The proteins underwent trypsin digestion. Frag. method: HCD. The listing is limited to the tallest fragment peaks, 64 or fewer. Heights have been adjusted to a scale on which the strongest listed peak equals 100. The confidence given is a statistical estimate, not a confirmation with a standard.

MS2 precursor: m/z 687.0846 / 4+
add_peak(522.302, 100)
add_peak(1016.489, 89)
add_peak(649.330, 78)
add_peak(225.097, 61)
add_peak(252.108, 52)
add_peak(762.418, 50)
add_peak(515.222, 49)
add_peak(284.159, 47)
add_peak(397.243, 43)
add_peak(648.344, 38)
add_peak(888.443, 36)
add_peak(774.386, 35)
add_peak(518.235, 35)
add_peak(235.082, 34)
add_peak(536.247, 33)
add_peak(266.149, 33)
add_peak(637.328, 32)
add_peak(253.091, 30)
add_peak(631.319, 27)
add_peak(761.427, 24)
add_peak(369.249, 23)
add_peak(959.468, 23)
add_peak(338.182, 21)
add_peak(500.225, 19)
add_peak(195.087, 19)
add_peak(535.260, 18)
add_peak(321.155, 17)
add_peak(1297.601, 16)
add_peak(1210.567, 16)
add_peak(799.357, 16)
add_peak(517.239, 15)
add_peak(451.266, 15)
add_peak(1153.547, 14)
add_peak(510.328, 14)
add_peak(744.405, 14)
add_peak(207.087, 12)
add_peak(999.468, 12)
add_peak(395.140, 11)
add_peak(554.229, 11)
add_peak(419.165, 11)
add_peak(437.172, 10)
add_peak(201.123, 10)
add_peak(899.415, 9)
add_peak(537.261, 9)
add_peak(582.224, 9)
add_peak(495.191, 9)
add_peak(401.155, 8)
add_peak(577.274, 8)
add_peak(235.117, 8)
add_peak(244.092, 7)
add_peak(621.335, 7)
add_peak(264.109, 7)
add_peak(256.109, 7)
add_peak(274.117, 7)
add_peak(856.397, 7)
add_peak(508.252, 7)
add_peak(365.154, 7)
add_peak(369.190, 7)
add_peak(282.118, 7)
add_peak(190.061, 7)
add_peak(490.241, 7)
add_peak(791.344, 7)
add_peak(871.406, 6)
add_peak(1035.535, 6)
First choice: N[Deamidated]HPSVIIWSLGNESGHGANHDALYR (65%); alternatively NHPSVIIWSLGNESGHGANHDALYR via the M+1 peak (5%); alternatively none of these (30%)
Observed mass: 2744.309 Da
Matched peaks (first sequence):
522.30  y4
1016.49  y9
649.33  b6
225.10  a2
252.11  int(NH)
762.42  b7
284.16  int(PSV)
397.24  int(PSVI)
774.39  y6
518.24  b5-H2O
235.08  b2-H2O
536.25  b5
266.15  int(PSV-H2O)
637.33  y5
253.09  b2
631.32  b6-H2O
959.47  y8
338.18  y2
195.09  int(GH)
321.16  y2-NH3
1297.60  y12
1210.57  y11
799.36  y15^2+
451.27  y3
1153.55  y10
510.33  int(PSVII)
744.41  b7-H2O
999.47  y9-NH3
419.17  b4-H2O
201.12  int(SL)
899.42  y17^2+
577.27  y10^2+
235.12  int(HP)
244.09  int(NE)
621.34  a6
264.11  int(SGH-H2O)
256.11  int(WS-H2O)
274.12  int(WS)
508.25  a5
282.12  int(SGH)
871.41  y7-NH3